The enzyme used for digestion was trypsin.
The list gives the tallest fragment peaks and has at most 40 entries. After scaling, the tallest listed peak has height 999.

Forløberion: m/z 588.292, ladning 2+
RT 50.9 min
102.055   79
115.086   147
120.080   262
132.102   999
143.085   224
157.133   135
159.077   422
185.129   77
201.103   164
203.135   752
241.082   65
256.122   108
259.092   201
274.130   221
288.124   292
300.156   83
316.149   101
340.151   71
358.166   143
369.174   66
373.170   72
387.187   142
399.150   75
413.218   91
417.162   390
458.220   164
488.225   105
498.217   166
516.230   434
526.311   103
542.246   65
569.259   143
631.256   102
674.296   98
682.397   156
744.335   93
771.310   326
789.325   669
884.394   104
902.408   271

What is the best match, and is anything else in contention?
1) SAEEVASDIAAL - secure

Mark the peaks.
132.102  y(1)
203.135  y(2)
789.325  b(8)
516.230  b(5)
159.077  b(2)
417.162  b(4)
771.310  b(8)-H2O
902.408  b(9)
259.092  int EE
498.217  b(5)-H2O
569.259  b(6)-H2O
387.187  int EVAS
884.394  b(9)-H2O
316.149  int SDI
674.296  b(7)
300.156  int EVA
102.055  E immonium
185.129  y(2)-H2O
399.150  b(4)-H2O
373.170  int VASD
241.082  int EE-H2O

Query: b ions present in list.
b2, b4, b5, b7, b8 and b9.

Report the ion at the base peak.
m/z 132.102 is y(1): the last residue (L), charge 1+.

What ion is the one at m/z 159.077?
The peak at m/z 159.077 is the ion b(2), which here means the first 2 residues (SA), charge 1+.